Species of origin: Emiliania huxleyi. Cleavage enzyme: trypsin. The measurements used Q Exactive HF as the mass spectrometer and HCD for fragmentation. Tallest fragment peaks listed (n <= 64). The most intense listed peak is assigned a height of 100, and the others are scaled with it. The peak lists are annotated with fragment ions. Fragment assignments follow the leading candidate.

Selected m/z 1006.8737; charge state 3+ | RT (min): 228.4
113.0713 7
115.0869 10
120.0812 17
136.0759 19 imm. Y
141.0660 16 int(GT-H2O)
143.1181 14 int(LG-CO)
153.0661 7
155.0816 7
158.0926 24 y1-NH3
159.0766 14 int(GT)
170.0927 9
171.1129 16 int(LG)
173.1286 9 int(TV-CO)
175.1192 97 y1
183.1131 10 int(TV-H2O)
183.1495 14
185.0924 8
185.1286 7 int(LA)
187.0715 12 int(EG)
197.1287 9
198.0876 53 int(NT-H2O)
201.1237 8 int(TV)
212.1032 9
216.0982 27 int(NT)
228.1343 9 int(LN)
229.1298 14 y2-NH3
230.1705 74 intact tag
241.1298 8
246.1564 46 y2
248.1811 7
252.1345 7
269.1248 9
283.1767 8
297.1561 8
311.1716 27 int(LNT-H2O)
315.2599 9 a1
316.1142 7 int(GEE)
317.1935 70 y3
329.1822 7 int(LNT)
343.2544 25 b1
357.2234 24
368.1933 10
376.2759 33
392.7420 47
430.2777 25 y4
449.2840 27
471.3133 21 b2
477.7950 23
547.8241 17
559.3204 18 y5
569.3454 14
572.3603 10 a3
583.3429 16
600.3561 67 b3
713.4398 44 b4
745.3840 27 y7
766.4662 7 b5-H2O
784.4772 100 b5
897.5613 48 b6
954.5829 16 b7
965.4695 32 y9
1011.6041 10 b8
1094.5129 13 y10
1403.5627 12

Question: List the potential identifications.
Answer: [TMT6plex]-LQELALGGTAVGTGLNTVEGYGEEIAAR
Reliability: 99%

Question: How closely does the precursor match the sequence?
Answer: We calculate m/z 1006.8697, so the error is +4.0 ppm.

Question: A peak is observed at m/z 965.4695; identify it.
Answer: The signal at m/z 965.4695 is annotated y9: the last 9 residues (GYGEEIAAR), charge 1+.

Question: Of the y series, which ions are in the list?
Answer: y1, y2, y3, y4, y5, y7, y9 and y10.